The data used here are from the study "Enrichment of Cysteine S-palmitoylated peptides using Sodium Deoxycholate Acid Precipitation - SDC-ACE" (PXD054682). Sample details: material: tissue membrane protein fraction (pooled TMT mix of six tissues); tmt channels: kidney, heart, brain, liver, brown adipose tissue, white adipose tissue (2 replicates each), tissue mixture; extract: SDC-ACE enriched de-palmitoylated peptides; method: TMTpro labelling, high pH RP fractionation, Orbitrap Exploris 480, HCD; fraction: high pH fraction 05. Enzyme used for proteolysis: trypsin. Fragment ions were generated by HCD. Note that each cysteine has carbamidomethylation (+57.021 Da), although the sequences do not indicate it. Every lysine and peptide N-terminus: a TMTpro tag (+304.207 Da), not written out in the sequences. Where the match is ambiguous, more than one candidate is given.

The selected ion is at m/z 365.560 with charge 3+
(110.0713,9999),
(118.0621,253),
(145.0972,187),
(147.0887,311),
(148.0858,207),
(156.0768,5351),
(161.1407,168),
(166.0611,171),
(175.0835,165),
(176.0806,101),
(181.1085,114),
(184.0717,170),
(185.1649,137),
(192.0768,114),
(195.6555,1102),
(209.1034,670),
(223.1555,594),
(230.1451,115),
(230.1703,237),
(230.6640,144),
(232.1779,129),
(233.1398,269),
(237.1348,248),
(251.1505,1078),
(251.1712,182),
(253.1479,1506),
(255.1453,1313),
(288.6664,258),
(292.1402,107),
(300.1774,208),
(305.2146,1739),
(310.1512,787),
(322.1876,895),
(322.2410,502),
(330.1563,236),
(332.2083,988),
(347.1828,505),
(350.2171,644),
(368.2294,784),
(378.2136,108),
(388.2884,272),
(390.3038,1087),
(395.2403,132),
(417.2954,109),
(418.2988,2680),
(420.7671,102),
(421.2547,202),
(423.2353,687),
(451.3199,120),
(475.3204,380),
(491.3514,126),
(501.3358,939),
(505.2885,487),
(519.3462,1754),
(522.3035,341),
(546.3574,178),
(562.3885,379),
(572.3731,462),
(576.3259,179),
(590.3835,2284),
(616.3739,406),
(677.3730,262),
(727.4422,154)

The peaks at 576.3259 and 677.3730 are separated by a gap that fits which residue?
Spacing 101.0471 -> threonine (T), residue mass 101.0477.

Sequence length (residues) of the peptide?
Its length is 7 residues.

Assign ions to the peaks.
156.0768 is y1; 255.1453 is y2; 368.2294 is y3; 505.2885 is y4; 253.1479 is y4++; 576.3259 is y5; 288.6664 is y5++; 677.3730 is y6; 418.2988 is b1; 519.3462 is b2; 590.3835 is b3; 727.4422 is b4; 420.7671 is b5++; 237.1348 is y2-H2O; 350.2171 is y3-H2O; 501.3358 is b2-H2O; 572.3731 is b3-H2O; 390.3038 is a1; 491.3514 is a2; 562.3885 is a3; 181.1085 is internal AH-CO; 209.1034 is internal AH; 223.1555 is internal HL-CO; 251.1505 is internal HL; 292.1402 is internal TAH-H2O; 310.1512 is internal TAH; 322.1876 is internal AHL; 421.2547 is internal AHLV; 423.2353 is internal TAHL; 110.0713 is imm(H); 305.2146 is whole tag

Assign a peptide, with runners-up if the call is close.
1. ITAHLVH (confidence 99%)

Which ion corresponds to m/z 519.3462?
m/z 519.3462 = b2; the first 2 residues (IT), charge 1+.